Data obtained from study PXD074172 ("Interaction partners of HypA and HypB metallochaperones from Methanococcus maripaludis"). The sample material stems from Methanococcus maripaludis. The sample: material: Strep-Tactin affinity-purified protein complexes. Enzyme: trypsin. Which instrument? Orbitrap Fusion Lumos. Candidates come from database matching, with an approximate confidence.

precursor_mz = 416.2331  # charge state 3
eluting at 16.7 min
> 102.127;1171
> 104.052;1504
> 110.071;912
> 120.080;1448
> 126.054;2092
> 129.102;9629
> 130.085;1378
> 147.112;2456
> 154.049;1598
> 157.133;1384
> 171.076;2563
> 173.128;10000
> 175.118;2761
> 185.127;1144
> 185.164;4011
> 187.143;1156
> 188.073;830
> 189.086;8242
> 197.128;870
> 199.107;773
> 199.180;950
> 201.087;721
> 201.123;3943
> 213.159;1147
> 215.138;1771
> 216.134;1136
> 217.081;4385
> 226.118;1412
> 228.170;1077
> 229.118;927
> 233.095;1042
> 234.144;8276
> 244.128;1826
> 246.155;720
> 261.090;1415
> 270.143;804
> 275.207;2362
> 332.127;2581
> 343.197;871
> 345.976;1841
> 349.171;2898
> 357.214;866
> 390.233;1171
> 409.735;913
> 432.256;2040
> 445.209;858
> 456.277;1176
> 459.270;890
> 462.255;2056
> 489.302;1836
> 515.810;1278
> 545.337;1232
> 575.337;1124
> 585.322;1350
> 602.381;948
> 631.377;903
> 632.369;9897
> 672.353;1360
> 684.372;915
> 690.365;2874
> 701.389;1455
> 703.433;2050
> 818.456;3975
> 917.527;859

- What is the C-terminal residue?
  Lysine, symbol K.

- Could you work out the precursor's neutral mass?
  First m/z − 1.00728, then × 3: 1245.677 Da.

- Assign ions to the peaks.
  147.112 = y1; 234.144 = y2; 349.171 = y3; 462.255 = y4; 575.337 = y5; 690.365 = y6; 818.456 = y7; 409.735 = y7++; 917.527 = y8; 459.270 = y8++; 515.810 = y9++; 217.081 = b2; 672.353 = b6; 129.102 = y1-H2O; 130.085 = y1-NH3; 216.134 = y2-H2O; 189.086 = a2; 343.197 = int(VKD); 357.214 = int(KDI); 456.277 = int(IVKD)

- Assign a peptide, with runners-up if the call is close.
  SEIVKDILDSK
Estimated probability: 99%
Other contenders: nothing close

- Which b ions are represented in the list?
  b2 and b6.

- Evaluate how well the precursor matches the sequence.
  Theoretical m/z 416.2345; mass error -3.3 ppm.